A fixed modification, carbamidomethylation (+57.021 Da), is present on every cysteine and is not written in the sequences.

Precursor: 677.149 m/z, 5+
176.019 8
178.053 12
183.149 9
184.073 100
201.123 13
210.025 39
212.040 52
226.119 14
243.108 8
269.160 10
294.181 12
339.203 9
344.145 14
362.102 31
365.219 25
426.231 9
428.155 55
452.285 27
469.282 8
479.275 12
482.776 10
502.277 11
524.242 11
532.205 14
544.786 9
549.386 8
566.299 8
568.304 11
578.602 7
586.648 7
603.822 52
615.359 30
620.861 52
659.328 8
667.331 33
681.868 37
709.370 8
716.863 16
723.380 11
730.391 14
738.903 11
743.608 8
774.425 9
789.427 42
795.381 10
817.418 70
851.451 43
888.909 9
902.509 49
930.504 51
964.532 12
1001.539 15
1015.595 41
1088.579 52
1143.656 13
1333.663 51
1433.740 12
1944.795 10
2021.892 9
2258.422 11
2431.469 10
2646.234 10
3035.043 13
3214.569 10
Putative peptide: KHGGVIMGAIGNAVGLMDDLVGGMSALSDLHAFK
ID confidence: 99%
Competing matches: -
Mods: none; Elemental formula: C147H241N41O44S3; Matched intensity: 46%; Bonds covered: 17 of 33; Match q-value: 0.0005; Source protein: Hemoglobin subunit alpha (HBA, C0H8L6); Location: 59-92; Species: Salmo salar; Stretches of unproven order: K1-V5, I6-A9, G11-N12, V14-G15, L16-L20, G22-M24, F33-K34
Peaks accounted for:
int LS 201.123
int GNA 243.108
y2 294.181
int DDL 344.145
int MDD 362.102
y3 365.219
b9++ 426.231
b5 479.275
b10++ 482.776
y4 502.277
y10++ 544.786
b12++ 568.304
b13++ 603.822
y5 615.359
y13++ 667.331
b15++ 681.868
y14++ 716.863
y6 730.391
y7 817.418
b9 851.451
y8 930.504
b10 964.532
y9 1001.539
y10 1088.579
y13 1333.663
Apparently also in the isolation window: IPQLIAEIMGLR, 2+, precursor 677.40. Ions: b3 339.203, b4 452.285, y7 789.427, y8 902.509, y9 1015.595, y10 1143.656

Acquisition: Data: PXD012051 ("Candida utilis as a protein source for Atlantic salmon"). Organism of origin: Salmo salar. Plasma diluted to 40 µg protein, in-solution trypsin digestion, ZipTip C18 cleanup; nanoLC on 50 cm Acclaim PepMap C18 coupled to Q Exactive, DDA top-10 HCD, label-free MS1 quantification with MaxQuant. Sample conditions: material: blood plasma. Protease for the digest: trypsin. The peptides were measured on Q Exactive.